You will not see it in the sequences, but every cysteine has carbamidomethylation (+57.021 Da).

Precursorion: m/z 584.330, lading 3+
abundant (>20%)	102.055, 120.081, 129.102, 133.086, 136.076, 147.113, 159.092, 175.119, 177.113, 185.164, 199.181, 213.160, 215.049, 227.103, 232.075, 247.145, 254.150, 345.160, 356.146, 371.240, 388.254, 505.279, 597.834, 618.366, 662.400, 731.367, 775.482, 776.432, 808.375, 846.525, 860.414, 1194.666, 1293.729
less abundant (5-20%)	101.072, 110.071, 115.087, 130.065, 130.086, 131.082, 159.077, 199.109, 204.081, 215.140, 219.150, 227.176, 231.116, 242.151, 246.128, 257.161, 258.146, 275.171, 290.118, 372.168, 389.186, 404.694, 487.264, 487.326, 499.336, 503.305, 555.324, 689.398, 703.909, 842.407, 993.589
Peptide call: ACLIVSNFALYKPVR [0.99]
Modifications: only the fixed ones; Chemical formula: C81H131N21O20S; Calculated mass: 1749.9600 Da; Intensity explained: 32%; Backbone bonds with an ion: 11 of 14; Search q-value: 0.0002; From protein: U-box domain-containing protein (Tb03.25B21.20, Q57XK6); Position in protein: 77-91; Taxon: Trypanosoma brucei
Identified fragments: y1 at 175.119; y3 at 371.240; y4 at 499.336; y5 at 662.400; y6 at 775.482; y7 at 846.525; y8 at 993.589; y10 at 1194.666; y10++ at 597.834; y11 at 1293.729; y12++ at 703.909; b2 at 232.075; b3 at 345.160; y2-NH3 at 257.161; a2 at 204.081; immonium F at 120.081; immonium Y at 136.076

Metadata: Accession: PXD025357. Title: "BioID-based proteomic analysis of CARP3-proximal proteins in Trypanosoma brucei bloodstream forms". Organism(s): Trypanosoma brucei. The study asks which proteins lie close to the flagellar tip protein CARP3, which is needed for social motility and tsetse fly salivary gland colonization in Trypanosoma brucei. The sample: material: cells; time: bloodstream form. Peptides were generated by digestion with trypsin. Data were collected on Q Exactive. Fragments with a clear isotope pattern were recalculated as singly charged ions.